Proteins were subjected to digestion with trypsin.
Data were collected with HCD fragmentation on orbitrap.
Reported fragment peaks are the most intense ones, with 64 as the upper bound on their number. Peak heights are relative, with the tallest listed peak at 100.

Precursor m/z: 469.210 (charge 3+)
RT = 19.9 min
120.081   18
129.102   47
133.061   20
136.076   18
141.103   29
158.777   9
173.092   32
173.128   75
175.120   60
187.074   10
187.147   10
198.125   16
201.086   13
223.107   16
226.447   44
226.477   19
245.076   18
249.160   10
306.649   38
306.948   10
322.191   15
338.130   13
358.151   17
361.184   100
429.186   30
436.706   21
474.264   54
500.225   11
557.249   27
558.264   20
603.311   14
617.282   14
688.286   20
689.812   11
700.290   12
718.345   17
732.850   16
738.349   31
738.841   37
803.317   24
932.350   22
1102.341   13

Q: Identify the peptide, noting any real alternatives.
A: GYHAAGMDEIADR
ID confidence: 0.99

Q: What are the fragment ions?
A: [(361.184, "y3"), (175.120, "y1"), (474.264, "y4"), (429.186, "b4"), (557.249, "b6"), (803.317, "b8"), (932.350, "b9"), (688.286, "b7"), (136.076, "Imm-Y"), (358.151, "b3"), (718.345, "y6"), (603.311, "y5"), (500.225, "b5")]

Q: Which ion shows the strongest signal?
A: That peak, m/z 361.184, is y3: the last 3 residues (ADR), charge 1+.

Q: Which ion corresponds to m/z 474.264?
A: The peak at m/z 474.264 belongs to y4, i.e. the last 4 residues (IADR), charge 1+.